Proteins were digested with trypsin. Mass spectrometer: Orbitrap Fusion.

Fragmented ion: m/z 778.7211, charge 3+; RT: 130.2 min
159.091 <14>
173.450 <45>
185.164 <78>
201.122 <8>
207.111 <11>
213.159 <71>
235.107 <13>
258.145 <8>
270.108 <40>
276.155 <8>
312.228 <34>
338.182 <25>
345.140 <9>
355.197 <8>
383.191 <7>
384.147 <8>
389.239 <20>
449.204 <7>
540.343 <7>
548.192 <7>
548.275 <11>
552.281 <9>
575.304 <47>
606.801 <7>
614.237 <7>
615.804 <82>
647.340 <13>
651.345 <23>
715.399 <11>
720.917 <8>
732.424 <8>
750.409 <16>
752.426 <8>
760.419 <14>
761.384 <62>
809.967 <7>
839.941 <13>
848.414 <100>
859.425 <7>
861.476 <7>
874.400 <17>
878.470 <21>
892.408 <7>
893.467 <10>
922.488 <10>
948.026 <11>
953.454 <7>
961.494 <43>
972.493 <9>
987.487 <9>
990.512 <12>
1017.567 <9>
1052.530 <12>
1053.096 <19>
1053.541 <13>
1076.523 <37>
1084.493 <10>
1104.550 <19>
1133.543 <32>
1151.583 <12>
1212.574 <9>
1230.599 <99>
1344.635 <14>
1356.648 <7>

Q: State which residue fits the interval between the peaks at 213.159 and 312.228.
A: The spacing of 99.069 matches valine (V), whose residue mass is 99.068.

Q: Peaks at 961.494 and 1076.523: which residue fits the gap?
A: Observed difference: 115.029. Matching residue: aspartate (D). Residue mass: 115.027.

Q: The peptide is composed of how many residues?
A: It contains 21 residues.

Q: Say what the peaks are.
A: y2 +EK 276.16, y3 +L 389.24, y5 +GE 575.30, y6 +W 761.38, y7 +S 848.41, y8 +L 961.49, y9 +D 1076.52, y10 +G 1133.54, y11 +P 1230.60, y11(2+) 615.80, y12 +N 1344.64, b2 +IV 213.16, b3 +V 312.23, b5 +LD 540.34, b7 +GY 760.42, b8 +T 861.48, b9 +E 990.51, b10 +N 1104.55, y2-H2O 258.15, y11-H2O 1212.57, y11-H2O(2+) 606.80, b9-H2O 972.49, a2 185.16, a7 732.42, internal LS 201.12, internal PGD 270.11, internal TEN 345.14, internal PGDL 383.19, internal LDGY 449.20, immonium W 159.09

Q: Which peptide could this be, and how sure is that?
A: IVVLDGYTENPGDLSWGELEK [99%]

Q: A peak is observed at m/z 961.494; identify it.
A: The identity of the m/z 961.494 peak is y8: the last 8 residues (LSWGELEK), charge 1+.

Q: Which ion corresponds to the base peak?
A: m/z 848.414 is identified as y7, representing the last 7 residues (SWGELEK), charge 1+.

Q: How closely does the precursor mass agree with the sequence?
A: theoretical_mz=778.7215; error=-0.5 ppm.